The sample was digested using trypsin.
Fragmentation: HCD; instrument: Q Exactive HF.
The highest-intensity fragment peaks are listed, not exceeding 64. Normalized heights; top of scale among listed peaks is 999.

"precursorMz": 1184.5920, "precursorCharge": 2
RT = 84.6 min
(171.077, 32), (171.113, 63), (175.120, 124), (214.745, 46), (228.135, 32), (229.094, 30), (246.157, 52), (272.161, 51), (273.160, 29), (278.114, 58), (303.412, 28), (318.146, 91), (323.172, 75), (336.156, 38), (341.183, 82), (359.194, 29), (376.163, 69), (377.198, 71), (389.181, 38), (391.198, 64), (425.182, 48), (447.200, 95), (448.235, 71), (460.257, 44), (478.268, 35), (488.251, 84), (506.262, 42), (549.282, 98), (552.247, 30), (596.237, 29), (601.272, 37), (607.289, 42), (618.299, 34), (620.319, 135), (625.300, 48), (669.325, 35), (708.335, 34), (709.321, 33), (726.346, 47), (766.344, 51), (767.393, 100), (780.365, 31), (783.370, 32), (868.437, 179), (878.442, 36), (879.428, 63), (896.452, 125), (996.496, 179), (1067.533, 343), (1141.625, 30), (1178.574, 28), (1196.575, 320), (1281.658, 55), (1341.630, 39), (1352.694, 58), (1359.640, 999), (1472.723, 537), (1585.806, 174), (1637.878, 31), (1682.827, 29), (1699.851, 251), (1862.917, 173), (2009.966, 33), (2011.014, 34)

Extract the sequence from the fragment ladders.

With m/z 1184.5920 and charge 2+, the precursor has a neutral mass of 2367.169 Da.

Series: y; read from: C-terminus; start: water plus a proton (19.018):
y1 175.120: +156.102 = R
y2 246.157: +71.037 = A
y3 377.198: +131.041 = M
y4 448.235: +71.037 = A
y5 549.282: +101.047 = T
y6 620.319: +71.037 = A
y7 767.393: +147.074 = F
y8 868.437: +101.044 = T
y9 996.496: +128.059 = Q
y10 1067.533: +71.037 = A
y11 1196.575: +129.042 = E
y12 1359.640: +163.065 = Y
y13 1472.723: +113.083 = L/I
y14 1585.806: +113.083 = L/I
y15 1699.851: +114.045 = N
y16 1862.917: +163.066 = Y
From the last y ion to the intact peptide (MH+): 505.26 = a gap, left open

b series, read from the N-terminus, beginning at a proton (1.007):
b2 171.113: +170.106 = maybe A + V, or G + L/I; order not shown
b3 272.161: +101.048 = T
b4 359.194: +87.033 = S
b5 506.262: +147.068 = F
b6 669.325: +163.063 = Y
b7 783.370: +114.045 = N
b8 896.452: +113.082 = L/I

Putting the steps together: <170.106>TSFYNLLYEAQTFATAMAR. This is not a full sequence. L is written for L/I.

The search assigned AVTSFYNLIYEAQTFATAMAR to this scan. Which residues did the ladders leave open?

170.106: AV, 170.106 by calculation
Total: 2367.157 Da calculated, 2367.169 Da from the precursor.

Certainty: 0.99
Assignments:
- y1, 175.120
- y2, 246.157
- y3, 377.198
- y4, 448.235
- y5, 549.282
- y6, 620.319
- y7, 767.393
- y8, 868.437
- y9, 996.496
- y10, 1067.533
- y11, 1196.575
- y12, 1359.640
- y13, 1472.723
- y14, 1585.806
- y15, 1699.851
- y16, 1862.917
- b2, 171.113
- b3, 272.161
- b4, 359.194
- b5, 506.262
- b6, 669.325
- b7, 783.370
- b8, 896.452
- y11-H2O, 1178.574
- y12-H2O, 1341.630
- y15-NH3, 1682.827
- b4-H2O, 341.183
- b5-H2O, 488.251
- b7-NH3, 766.344
- b8-H2O, 878.442
- b8-NH3, 879.428
- a5, 478.268
- int. NL, 228.135
- int. YN, 278.114
- int. TSF-H2O, 318.146
- int. TSF, 336.156
- int. YNL, 391.198
- int. FYN, 425.182